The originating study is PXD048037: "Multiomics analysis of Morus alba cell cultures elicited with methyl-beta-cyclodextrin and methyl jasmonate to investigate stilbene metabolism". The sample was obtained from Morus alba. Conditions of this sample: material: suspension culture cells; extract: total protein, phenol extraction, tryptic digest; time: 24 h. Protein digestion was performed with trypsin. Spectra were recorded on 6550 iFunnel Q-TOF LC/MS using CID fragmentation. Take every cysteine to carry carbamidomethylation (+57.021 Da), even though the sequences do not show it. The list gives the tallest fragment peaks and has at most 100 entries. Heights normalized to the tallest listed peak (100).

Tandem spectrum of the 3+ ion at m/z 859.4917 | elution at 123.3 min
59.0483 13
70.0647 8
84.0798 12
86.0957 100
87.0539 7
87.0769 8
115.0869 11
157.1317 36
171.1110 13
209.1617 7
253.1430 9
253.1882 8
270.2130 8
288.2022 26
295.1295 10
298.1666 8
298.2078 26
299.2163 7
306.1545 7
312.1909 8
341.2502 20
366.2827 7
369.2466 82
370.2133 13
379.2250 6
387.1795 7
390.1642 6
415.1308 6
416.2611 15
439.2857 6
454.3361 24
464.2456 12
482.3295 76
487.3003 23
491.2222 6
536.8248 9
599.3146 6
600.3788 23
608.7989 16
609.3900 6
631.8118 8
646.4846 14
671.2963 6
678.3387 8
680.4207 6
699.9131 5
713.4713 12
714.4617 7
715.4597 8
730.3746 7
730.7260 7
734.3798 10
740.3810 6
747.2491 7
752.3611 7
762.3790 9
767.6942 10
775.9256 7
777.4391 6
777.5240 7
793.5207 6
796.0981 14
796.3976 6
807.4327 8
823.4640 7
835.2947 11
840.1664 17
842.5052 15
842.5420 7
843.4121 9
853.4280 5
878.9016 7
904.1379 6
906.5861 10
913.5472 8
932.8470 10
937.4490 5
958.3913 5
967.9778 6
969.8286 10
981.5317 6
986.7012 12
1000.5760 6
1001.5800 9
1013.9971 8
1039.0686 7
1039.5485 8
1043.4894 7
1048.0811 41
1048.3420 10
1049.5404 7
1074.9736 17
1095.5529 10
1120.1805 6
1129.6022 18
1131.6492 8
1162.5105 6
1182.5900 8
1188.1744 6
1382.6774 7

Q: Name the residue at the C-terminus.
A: Arginine [R].

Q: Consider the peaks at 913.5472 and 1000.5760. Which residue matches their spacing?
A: That is a gap of 87.0288, so it matches serine (S) (residue mass 87.0320).

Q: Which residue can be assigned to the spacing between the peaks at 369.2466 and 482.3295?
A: A residue mass of 113.0841, that of leucine or isoleucine (L/I), matches the observed gap of 113.0829.

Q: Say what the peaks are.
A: Imm-P at 70.06, Imm-L/I at 86.10, Imm-N at 87.05, a2 at 157.13, int GL at 171.11, a3 at 270.21, y2 at 288.20, b3 at 298.21, int IPT at 312.19, b4 at 369.25, y3 at 416.26, a5 at 454.34, b5 at 482.33, y4 at 487.30, y5 at 600.38, b7 at 680.42, y6 at 713.47, y14-NH3 2+ at 734.38, b8 at 793.52, y7 at 842.51, b9 at 906.59, y8 at 913.55, y9 at 1000.58, y20-H2O 2+ at 1039.07, y20-NH3 2+ at 1039.55, y20 2+ at 1048.08, y10 at 1129.60, y23-NH3 2+ at 1188.17

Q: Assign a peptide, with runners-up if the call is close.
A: ALLAIPTIIADNAGLESAELIAQLR (prob. 99%)